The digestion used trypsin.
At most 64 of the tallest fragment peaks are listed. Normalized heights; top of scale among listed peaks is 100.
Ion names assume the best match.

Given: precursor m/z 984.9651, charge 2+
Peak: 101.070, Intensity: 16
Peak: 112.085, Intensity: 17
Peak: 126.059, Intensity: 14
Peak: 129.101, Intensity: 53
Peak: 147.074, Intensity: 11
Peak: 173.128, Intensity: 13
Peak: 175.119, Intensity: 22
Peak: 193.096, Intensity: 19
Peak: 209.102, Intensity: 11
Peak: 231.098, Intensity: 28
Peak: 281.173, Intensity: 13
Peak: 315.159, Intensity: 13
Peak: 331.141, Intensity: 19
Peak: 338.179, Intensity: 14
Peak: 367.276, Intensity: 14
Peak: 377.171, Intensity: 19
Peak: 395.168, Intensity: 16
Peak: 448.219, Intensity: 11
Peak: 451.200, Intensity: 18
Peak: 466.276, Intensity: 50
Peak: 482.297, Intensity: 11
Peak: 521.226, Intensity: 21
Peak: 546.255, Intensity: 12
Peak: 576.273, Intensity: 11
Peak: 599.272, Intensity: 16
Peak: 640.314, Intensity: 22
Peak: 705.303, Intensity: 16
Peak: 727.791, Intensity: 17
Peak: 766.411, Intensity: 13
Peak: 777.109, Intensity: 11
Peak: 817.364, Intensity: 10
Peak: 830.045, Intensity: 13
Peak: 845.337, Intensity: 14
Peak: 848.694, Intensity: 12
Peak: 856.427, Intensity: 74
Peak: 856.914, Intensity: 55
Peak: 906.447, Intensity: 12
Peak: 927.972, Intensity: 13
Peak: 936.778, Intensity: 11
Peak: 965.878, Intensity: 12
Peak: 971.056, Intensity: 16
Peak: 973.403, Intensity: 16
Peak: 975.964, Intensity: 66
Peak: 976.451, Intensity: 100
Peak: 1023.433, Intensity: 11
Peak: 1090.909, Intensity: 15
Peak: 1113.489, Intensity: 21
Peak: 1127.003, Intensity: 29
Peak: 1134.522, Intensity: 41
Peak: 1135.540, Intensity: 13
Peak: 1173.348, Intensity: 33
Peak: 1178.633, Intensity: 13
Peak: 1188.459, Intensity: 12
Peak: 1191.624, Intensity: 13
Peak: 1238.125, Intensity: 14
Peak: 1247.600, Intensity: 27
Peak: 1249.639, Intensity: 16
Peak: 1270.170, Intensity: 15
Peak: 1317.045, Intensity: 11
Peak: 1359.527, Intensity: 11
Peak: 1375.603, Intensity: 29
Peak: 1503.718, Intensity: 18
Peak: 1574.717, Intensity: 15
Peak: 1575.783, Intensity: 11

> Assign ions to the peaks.
175.119 y1 +R
338.179 y2 +Y
466.276 y3 +K
856.427 y6 +QFD
1134.522 y8 +YD
1247.600 y9 +I
1503.718 y11 +QQ
395.168 b3 +EQH
1113.489 b9
705.303 b6-NH3
975.964 precursor-H2O++
976.451 precursor-NH3++
101.070 immonium Q
112.085 immonium R-NH3
1135.540 y8 iso1

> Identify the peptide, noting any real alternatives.
EQHAQQIYDQFDKYR (99%)

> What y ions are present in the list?
y1, y2, y3, y6, y8, y9 and y11.

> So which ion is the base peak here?
The peak at m/z 976.451 comes from precursor-NH3++, that is, the whole peptide after loss of ammonia.

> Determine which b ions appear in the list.
b3 and b9.